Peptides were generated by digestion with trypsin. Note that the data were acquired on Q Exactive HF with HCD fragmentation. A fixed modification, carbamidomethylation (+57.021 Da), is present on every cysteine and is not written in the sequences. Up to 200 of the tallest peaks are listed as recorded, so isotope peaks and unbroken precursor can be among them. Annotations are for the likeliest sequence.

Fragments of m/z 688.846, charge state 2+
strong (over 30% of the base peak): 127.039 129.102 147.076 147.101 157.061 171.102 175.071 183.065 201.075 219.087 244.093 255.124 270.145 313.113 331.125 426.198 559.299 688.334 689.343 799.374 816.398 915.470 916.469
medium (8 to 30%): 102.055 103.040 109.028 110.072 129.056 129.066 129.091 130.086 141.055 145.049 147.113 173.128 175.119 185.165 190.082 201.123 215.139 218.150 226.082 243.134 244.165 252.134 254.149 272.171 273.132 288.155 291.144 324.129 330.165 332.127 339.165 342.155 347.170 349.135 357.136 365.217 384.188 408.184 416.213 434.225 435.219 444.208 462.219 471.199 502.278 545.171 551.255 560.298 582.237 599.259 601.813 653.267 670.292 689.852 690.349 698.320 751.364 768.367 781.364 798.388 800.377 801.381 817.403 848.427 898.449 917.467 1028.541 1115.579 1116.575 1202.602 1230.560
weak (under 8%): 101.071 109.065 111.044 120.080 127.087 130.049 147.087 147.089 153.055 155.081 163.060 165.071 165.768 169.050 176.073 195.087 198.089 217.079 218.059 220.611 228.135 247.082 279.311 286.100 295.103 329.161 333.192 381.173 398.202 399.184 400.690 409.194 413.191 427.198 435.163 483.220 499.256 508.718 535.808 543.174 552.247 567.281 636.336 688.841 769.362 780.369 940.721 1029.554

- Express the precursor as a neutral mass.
  In daltons, 1375.677, from (m/z − 1.00728) × 2.

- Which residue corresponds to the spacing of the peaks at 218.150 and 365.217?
  gap=147.067; residue=phenylalanine (F); residue mass=147.068

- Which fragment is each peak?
  y1 +K 147.11
y2 +A 218.15
y3 +F 365.22
y4 +H 502.28
y5 +G 559.30
y7 +QE 816.40
y8 +V 915.47
y9 +L 1028.54
y10 +S 1115.58
y11 +S 1202.60
y11++ 601.81
b2 +SS 175.07
b4 +SS 349.14
b5 +L 462.22
b12 1230.56
y1-H2O 129.10
y1-NH3 130.09
y2-NH3 201.12
y7-H2O 798.39
y7-NH3 799.37
y8-NH3 898.45
b2-H2O 157.06
b3-H2O 244.09
b4-H2O 331.13
b5-H2O 444.21
a2 147.08
a5 434.23
prec++ 688.84
int. SSL-H2O 270.15
int. SSL 288.16
int. EGH 324.13
int. GHF 342.16
int. GHFA 413.19
int. EGHF 471.20
Imm-Q 101.07
Imm-E 102.06
Imm-H 110.07
Imm-F 120.08
b2 M+1 176.07
b4-H2O M+1 332.13
y5 M+1 560.30
y7-NH3 M+1 800.38
y7-NH3 M+2 801.38
y7 M+1 817.40
y8 M+1 916.47
y8 M+2 917.47
y10 M+1 1116.58

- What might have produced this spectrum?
  SSSSLVQEGHFAK
Chance of being right: 99%
Alternative assignments: n/a

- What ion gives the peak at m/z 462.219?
  Peak at m/z 462.219, assigned b5: the first 5 residues (SSSSL), charge 1+.

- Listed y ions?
  y1, y2, y3, y4, y5, y7, y8, y9, y10 and y11.

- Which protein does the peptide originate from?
  Radial spoke protein 10 (RSP10, Q27YU4), residues 185 to 197.